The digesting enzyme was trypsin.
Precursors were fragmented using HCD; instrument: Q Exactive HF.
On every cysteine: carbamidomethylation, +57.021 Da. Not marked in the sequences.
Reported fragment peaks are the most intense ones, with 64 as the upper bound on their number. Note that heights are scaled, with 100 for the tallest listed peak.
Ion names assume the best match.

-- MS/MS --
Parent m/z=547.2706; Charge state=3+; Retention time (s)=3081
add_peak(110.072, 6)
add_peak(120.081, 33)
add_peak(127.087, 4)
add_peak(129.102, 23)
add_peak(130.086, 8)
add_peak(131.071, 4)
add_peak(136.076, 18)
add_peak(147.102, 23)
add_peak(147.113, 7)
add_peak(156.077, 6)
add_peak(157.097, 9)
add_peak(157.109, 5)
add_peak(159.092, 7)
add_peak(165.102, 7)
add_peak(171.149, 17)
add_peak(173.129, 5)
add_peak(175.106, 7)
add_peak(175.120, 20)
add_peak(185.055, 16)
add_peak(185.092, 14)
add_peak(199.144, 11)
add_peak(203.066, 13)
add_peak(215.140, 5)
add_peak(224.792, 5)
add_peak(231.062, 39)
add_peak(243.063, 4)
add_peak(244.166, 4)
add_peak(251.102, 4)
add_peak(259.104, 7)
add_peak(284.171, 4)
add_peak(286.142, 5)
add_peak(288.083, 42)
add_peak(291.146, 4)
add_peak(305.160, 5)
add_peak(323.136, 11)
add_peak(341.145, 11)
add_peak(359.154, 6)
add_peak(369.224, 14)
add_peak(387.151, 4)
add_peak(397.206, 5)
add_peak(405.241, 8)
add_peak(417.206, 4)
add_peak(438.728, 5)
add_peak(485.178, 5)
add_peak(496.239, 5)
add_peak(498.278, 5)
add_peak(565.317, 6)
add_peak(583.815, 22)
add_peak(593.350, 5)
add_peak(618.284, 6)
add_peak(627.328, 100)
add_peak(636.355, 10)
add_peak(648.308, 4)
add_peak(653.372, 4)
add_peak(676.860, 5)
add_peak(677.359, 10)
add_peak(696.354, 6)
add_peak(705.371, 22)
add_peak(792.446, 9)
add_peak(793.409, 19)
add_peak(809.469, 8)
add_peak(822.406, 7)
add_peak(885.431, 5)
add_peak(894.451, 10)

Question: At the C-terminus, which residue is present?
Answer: Arginine, i.e. R.

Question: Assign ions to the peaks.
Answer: 129.10 = int. GV-CO, 157.10 = int. GV, 157.11 = y(1)-H2O, 159.09 = imm W, 175.12 = y(1), 203.07 = a(2), 231.06 = b(2), 259.10 = int. SGN, 288.08 = b(3), 359.15 = a(4), 369.22 = y(3), 387.15 = b(4), 405.24 = y(8)++, 498.28 = y(9)++, 565.32 = y(5)-NH3, 583.82 = y(11)++, 627.33 = y(12)++, 636.36 = y(6)-NH3, 653.37 = y(6), 676.86 = y(13)++, 705.37 = y(14)++, 792.45 = y(8)-NH3, 809.47 = y(8)

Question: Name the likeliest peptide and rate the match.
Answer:
  DDGVSGNWGVAGRPPR (0.99)

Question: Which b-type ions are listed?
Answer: b2, b3 and b4.